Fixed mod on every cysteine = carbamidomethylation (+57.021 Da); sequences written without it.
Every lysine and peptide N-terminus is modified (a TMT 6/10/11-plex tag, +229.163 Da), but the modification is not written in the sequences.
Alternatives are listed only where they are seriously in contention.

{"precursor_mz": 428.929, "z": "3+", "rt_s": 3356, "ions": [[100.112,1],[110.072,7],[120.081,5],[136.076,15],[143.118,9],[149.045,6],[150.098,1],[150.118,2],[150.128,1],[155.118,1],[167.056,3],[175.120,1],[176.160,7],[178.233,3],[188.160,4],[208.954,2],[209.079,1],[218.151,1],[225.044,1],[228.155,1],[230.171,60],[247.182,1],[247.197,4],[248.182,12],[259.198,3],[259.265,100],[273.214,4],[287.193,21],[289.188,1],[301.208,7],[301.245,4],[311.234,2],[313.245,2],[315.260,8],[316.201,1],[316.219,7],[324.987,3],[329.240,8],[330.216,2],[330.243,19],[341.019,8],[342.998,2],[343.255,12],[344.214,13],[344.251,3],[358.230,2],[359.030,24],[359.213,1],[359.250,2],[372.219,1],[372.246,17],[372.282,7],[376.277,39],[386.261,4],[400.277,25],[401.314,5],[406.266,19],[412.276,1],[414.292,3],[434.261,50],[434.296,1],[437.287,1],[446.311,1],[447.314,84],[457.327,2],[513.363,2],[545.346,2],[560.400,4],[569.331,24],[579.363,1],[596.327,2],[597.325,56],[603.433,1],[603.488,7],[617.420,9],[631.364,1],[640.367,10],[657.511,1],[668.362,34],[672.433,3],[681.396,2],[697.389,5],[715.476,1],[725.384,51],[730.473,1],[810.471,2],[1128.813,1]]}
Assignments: y1 +K 376.277; y2 +A 447.314; y3 +I 560.400; y4 +G 617.420; b1 +G 287.193; b2 +F 434.261; b3 +Y 597.325; b4 +A 668.362; b5 +G 725.384; y1-NH3 359.250; a1 259.198; a2 406.266; a3 569.331; a4 640.367; a5 697.389; F immonium 120.081; Y immonium 136.076; tag ion 230.171
Best hit: GFYAGIAK
Certainty: 99%
Close rivals: n/a
PTMs: only the fixed ones | Elemental formula: C56[13C]8H99N11[15N]2O14 | Bond coverage: 7 of 7 | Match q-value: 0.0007 | Protein match: Polyamine aminopropyltransferase (speE, P70998) | Location: 171-178 | Neutral mass: 1283.765 Da

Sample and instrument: The sample analysed here came from Bacillus subtilis PY79. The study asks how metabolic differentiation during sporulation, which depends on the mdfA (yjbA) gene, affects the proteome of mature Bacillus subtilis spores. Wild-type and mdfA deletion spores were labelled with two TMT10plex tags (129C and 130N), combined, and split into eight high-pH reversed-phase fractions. Sample details: strain: PY79; material: mature spores; extract: high pH reversed-phase peptide fraction; fraction: 7. Proteins were digested with trypsin. The instrument used was Orbitrap Fusion.